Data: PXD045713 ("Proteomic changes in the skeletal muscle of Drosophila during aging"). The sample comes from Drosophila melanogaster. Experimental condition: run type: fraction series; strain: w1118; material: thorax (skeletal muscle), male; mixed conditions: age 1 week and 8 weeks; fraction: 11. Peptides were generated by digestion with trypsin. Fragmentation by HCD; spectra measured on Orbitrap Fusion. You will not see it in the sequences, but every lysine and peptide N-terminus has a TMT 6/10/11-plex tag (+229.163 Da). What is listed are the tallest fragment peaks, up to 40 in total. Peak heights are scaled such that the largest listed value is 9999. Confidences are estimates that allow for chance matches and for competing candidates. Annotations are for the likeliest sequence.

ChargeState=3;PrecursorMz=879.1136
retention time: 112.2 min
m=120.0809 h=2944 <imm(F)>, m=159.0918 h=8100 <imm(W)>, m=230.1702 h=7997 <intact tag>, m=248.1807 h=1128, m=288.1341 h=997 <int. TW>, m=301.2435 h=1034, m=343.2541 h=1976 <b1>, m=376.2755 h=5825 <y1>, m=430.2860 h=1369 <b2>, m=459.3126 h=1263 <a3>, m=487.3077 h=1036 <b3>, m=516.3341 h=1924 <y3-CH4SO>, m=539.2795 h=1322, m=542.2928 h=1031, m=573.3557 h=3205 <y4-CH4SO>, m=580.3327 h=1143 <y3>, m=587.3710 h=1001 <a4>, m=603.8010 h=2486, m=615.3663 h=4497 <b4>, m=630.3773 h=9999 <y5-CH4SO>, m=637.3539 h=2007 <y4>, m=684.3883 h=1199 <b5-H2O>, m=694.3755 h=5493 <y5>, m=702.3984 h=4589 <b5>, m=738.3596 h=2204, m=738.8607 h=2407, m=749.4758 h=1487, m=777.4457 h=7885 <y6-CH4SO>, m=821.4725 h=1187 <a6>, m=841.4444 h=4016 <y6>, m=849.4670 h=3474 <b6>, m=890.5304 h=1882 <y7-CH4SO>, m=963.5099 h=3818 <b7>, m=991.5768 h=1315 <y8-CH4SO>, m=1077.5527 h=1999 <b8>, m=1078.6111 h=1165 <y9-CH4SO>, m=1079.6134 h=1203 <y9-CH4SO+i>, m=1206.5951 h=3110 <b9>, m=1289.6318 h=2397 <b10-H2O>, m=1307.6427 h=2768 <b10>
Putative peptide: LSGQSFNNETWSTLFGGGM[+15.9949]K 99%
Chemical formula: C111[13C]8H181N27[15N]2O36S
Precursor error: +1.4 ppm
Explained intensity: 89%
Bonds covered: 15 of 19
Protein match: Uncharacterized protein DmX (Rbcn-3A, Q24593)
Residues: 2716-2735
Taxon: Drosophila melanogaster
Precursor neutral mass: 2634.319 Da
Residues whose order the peaks leave open: W11-L14, G18-M19